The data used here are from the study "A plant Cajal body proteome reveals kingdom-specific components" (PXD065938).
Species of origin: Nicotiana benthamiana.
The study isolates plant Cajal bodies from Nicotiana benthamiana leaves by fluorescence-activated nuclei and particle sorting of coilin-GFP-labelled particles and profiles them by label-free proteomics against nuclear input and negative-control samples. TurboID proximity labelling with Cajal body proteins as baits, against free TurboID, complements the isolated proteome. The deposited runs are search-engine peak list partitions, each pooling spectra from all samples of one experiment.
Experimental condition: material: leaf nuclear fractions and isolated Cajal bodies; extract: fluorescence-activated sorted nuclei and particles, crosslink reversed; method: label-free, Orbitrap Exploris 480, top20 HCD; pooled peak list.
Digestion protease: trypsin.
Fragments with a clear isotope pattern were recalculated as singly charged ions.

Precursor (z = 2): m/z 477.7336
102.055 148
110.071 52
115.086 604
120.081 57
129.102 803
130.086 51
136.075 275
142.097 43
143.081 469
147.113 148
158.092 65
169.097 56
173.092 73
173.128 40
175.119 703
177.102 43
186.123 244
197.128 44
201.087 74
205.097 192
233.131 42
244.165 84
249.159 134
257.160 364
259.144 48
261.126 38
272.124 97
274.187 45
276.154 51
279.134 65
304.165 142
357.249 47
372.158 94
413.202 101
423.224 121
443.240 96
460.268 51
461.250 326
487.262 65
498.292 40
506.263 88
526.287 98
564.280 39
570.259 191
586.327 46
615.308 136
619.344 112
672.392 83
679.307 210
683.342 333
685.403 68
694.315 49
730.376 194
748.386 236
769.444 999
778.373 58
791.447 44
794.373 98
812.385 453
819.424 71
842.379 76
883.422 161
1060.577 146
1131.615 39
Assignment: AAEIM[+15.9949]FEK (confident, 99%)
Modifications: oxidation on M5; Formula: C42H67N9O14S; Calculated mass: 953.4528 Da; Error: -0.2 ppm; Observed mass: 953.453 Da
Explained peaks:
102.055,immonium E
115.086,a2+
120.081,immonium F
129.102,y1-H2O+
130.086,y1-NH3+
143.081,b2+
147.113,y1+
272.124,b3+
276.154,y2+
423.224,y3+
506.263,y4-CH4SO+
570.259,y4+
615.308,b6-CH4SO+
619.344,y5-CH4SO+
679.307,b6+
683.342,y5+
748.386,y6-CH4SO+
794.373,y6-H2O+
812.385,y6+
819.424,y7-CH4SO+
883.422,y7+